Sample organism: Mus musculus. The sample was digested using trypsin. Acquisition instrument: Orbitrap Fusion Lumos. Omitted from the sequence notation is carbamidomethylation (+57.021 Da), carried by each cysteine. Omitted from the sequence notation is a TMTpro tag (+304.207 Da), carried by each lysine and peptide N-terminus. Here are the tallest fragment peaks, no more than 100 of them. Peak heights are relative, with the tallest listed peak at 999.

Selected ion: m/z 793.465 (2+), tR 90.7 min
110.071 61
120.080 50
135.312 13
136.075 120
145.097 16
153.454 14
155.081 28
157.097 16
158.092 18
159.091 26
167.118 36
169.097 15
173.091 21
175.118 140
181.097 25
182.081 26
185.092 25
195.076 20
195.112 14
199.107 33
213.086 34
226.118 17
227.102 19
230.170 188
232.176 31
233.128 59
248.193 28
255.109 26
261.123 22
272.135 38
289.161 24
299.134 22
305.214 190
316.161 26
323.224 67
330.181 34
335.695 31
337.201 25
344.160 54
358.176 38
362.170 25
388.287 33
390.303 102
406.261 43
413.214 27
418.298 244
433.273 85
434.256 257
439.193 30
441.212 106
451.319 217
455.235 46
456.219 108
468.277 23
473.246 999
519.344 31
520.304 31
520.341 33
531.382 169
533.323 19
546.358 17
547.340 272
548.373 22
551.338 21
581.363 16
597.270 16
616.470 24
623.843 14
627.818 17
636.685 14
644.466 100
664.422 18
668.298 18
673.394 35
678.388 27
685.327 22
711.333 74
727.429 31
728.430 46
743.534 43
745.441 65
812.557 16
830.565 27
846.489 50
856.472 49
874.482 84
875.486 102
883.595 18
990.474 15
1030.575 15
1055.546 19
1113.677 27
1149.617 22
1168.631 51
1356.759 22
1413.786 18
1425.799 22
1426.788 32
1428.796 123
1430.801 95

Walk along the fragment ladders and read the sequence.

Precursor record: m/z 793.465 | charge 2+ | neutral mass 1584.915 Da.

With water plus a proton (19.018) as the starting point, the y ladder from the C-terminus reads:
y1 175.118: +156.100 = R
y2 289.161: +114.043 = N
y4 473.246: +184.085 = a mass that would fit P + S
y6 685.327: +212.081 = a mass that would fit D + P
y ion 1055.546: +370.219 = an unresolved gap
y ion 1168.631: +113.085 = L/I
Mass difference, last y ion to MH+: 417.29 = L/I with the terminal +304.21

b series, read from the N-terminus, starting from a proton (1.007):
b1 418.298: +417.291 = L/I with the terminal +304.21
b2 531.382: +113.084 = L/I
b3 644.466: +113.084 = L/I
b4 743.534: +99.068 = V
b5 830.565: +87.031 = S
b ion 1113.677: +283.112 = an unresolved gap

Between the cleavages of b 830.565 and y 685.327, by the precursor mass: 71.04 = A

The steps fix LLLVSA(212.081 Da)(184.085 Da)NR, where a mass stands for residues that they leave open. Any L could be I.

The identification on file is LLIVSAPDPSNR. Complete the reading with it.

Gap 212.081 -> PD (212.080)
Gap 184.085 -> PS (184.085)
Peptide mass: 1584.916 Da (calculated).

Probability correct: 99%
Fragment matches: 473.246: y4, 418.298: b1, 305.214: intact tag, 531.382: b2, 175.118: y1, 456.219: y4-NH3, 390.303: a1, 644.466: b3, 1168.631: y11, 455.235: y4-H2O, 743.534: b4, 272.135: y2-NH3, 1113.677: b8, 830.565: b5, 289.161: y2, 616.470: a3, 685.327: y6, 299.134: PSN internal, 1055.546: y10, 158.092: y1-NH3, 883.595: b6-H2O, 668.298: y6-NH3, 812.557: b5-H2O